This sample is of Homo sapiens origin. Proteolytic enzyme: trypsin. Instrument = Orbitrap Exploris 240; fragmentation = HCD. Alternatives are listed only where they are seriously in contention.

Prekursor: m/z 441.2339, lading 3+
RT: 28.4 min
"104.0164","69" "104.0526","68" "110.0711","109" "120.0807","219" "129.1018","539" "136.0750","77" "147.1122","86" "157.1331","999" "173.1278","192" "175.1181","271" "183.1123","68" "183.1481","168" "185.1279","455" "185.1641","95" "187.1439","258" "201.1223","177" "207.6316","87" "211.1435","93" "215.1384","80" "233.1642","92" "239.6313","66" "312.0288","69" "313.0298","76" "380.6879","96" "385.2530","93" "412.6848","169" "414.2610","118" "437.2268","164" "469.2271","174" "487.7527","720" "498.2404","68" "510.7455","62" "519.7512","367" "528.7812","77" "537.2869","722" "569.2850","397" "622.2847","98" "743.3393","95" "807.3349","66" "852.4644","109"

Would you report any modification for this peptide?
Yes, it bears oxidation on M10.

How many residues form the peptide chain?
12 residues in total.

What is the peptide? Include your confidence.
ALVTLSSGDM(+15.99)RR - 99%

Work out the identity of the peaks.
175.1181 y1, 239.6313 y3^2, 412.6848 y7^2, 469.2271 y8^2, 519.7512 y9^2, 569.2850 y10^2, 185.1279 b2, 207.6316 y3-64^2, 807.3349 y7-17, 380.6879 y7-64^2, 437.2268 y8-64^2, 487.7527 y9-64^2, 510.7455 y9-18^2, 537.2869 y10-64^2, 157.1331 a2, 104.0526 imm. M

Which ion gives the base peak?
mz=157.1331; ion=a2; description=the first 2 residues (AL), charge 1+, minus CO